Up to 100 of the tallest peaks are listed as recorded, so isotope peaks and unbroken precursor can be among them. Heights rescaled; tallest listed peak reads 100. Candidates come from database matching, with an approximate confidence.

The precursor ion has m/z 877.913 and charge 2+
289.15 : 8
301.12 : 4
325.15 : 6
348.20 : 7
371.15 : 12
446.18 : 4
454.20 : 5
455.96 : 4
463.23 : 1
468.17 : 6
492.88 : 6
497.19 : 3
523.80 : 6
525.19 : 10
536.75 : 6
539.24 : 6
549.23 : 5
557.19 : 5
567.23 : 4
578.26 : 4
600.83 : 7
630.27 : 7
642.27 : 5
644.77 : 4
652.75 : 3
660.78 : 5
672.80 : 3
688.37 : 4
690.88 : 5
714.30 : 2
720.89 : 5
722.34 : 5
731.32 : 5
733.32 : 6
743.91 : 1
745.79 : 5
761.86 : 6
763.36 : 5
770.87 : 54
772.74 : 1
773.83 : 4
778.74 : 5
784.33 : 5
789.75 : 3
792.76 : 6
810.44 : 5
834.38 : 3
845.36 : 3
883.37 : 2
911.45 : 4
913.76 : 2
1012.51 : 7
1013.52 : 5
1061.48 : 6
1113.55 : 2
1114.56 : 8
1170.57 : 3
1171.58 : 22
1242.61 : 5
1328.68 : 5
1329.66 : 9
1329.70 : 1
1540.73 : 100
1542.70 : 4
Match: DVPDSAGTTTAYLC(cam)GVK
Estimated probability: 99%
Competing matches: none
Modified residues: carbamidomethylation on C14 | Share of listed intensity explained: 45% | Backbone bonds with an ion: 8 of 16 | Measured neutral mass: 1753.811 Da | Stretches of unproven order: D1-V2, S5-A6, T10-L13, C14-K17
Peaks accounted for: 371.15 int. PDSA; 463.23 y4; 567.23 b6-H2O; 642.27 b7; 722.34 y14 2+; 761.86 y15-H2O 2+; 770.87 y15 2+; 911.45 y8; 1012.51 y9; 1013.52 y9 M+1; 1113.55 y10; 1170.57 y11; 1328.68 y13; 1540.73 y15

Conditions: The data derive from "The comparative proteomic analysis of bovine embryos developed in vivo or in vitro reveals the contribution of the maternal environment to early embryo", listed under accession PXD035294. Organism(s): Bos taurus. The proteins had been digested by trypsin. The instrument was timsTOF.